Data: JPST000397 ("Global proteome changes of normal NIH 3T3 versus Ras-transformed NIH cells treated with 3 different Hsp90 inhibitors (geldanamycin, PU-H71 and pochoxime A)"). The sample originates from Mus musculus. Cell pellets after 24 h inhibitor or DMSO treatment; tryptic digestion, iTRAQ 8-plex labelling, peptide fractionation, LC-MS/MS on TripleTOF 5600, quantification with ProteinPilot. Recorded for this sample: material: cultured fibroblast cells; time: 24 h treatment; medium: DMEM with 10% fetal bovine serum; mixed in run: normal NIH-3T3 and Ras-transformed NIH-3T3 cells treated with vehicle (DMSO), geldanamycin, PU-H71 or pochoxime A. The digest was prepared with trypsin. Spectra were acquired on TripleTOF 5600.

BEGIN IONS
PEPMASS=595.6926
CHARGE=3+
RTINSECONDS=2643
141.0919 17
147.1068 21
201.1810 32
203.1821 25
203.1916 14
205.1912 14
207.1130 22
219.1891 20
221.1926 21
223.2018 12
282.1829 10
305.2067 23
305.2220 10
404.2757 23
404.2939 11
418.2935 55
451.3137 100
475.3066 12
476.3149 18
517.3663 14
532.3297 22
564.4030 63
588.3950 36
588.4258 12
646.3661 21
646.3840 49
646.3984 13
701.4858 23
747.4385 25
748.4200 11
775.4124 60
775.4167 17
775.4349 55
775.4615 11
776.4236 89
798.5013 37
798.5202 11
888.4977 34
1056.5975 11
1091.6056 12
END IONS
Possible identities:
- (itraq8)-LGGNEIVSFLK(itraq8) | 99%
Molecular formula: C68[13C]14H137N19[15N]2O22 | Measured neutral mass: 1784.056 Da | Order taken from the database: S8-F9
Marked peaks: b1 at 418.2935 | y1 at 451.3137 | b2 at 475.3066 | b3 at 532.3297 | y2 at 564.4030 | b4 at 646.3840 | b5 at 775.4167 | y4 at 798.5013 | b6 at 888.4977 | b8-H2O at 1056.5975